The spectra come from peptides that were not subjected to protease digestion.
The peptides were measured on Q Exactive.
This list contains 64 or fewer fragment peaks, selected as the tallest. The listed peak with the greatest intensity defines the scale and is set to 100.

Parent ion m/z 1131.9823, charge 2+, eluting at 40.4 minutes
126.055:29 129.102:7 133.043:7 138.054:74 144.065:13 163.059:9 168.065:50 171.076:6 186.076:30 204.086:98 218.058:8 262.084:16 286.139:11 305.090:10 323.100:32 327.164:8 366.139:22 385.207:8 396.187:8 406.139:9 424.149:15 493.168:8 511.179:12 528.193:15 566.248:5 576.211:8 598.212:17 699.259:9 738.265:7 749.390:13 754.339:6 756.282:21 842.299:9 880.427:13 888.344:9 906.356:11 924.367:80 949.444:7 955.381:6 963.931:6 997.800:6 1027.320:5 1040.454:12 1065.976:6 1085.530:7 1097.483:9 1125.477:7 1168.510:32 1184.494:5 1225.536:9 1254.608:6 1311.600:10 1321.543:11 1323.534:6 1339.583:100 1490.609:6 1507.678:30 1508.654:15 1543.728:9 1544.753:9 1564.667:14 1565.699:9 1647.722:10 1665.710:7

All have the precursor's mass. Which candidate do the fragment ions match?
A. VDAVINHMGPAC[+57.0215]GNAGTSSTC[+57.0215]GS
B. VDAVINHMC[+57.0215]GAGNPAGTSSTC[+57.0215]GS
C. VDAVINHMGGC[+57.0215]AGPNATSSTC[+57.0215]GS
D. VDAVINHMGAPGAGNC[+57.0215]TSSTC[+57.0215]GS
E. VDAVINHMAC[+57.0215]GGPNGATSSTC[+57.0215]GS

Candidate B, VDAVINHMC[+57.0215]GAGNPAGTSSTC[+57.0215]GS.

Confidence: confident
Ion assignments:
- 133.043: immonium C(cam)
- 218.058: internal C[+57.0215]G
- 262.084: internal TC[+57.0215]
- 286.139: b3
- 305.090: y3-H2O
- 323.100: y3
- 327.164: internal PAGT
- 385.207: b4
- 406.139: y4-H2O
- 424.149: y4
- 493.168: y5-H2O
- 511.179: y5
- 598.212: y6
- 699.259: y7
- 738.265: y8-H2O
- 749.390: b7
- 754.339: b15^2
- 756.282: y8
- 880.427: b8
- 906.356: y10-H2O
- 924.367: y10
- 1040.454: b9
- 1097.483: b10
- 1168.510: b11
- 1225.536: b12
- 1339.583: b13
- 1507.678: b15
- 1647.722: b17-H2O